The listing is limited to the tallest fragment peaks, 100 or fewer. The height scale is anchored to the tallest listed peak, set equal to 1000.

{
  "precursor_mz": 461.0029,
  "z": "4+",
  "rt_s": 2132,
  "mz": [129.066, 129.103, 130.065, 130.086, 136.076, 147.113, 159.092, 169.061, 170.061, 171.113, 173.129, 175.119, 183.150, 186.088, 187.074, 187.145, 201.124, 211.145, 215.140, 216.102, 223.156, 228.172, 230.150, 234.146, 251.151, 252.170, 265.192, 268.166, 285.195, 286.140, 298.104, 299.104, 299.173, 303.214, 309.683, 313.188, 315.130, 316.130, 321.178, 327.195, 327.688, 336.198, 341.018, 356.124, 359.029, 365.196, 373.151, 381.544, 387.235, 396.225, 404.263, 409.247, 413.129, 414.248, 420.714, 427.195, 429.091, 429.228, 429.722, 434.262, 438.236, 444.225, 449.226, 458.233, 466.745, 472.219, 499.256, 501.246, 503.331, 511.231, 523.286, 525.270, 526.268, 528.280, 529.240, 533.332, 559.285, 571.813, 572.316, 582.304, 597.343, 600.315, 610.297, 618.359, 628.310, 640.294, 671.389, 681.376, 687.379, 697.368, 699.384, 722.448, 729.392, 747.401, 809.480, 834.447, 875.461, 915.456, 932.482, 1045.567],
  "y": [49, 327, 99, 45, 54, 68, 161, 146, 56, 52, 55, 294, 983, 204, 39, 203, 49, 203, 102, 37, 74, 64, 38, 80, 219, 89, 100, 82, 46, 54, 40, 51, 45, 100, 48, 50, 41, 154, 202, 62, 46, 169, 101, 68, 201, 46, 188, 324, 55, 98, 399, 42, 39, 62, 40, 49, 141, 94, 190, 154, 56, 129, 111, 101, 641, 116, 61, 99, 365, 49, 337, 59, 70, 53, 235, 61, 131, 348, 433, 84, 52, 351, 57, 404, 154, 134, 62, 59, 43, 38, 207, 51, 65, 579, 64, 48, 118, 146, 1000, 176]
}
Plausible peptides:
1. VKWEGVPIGQEDVTKR - 0.99
Molecular formula: C82H133N23O25
Error: -1.0 ppm
Cleavages seen: 13 of 15
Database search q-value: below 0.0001
Order not shown by the fragments: V1-K2, E4-G5
Interpreted peaks:
175.119,y1
303.214,y2
404.263,y3
503.331,y4
252.170,y4^2
618.359,y5
309.683,y5^2
747.401,y6
875.461,y7
438.236,y7^2
932.482,y8
466.745,y8^2
1045.567,y9
523.286,y9^2
571.813,y10^2
381.544,y10^3
228.172,b2
414.248,b3
600.315,b5
699.384,b6
387.235,y3-NH3
729.392,y6-H2O
365.196,y6-H2O^2
429.228,y7-H2O^2
429.722,y7-NH3^2
915.456,y8-NH3
458.233,y8-NH3^2
211.145,b2-NH3
526.268,b4-NH3
582.304,b5-H2O
681.376,b6-H2O
671.389,a6
169.061,internal-EG-H2O
171.113,internal-IG
173.129,internal-VT-CO
186.088,internal-GQ
187.074,internal-EG
201.124,internal-VT
230.150,internal-TK
268.166,internal-PIG
286.140,internal-EGV
299.173,internal-IGQ
315.130,internal-GQE
316.130,internal-WE
373.151,internal-WEG
396.225,internal-PIGQ
444.225,internal-KWE
472.219,internal-WEGV
501.246,internal-KWEG
525.270,internal-PIGQE
640.294,internal-PIGQED
159.092,imm(W)
572.316,y10^2 M+1

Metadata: Taxon: Fusarium graminearum. Conditions of this sample: extract: stress granule-enriched fraction. Digestion of the proteins employed trypsin. Instrument used: Q Exactive.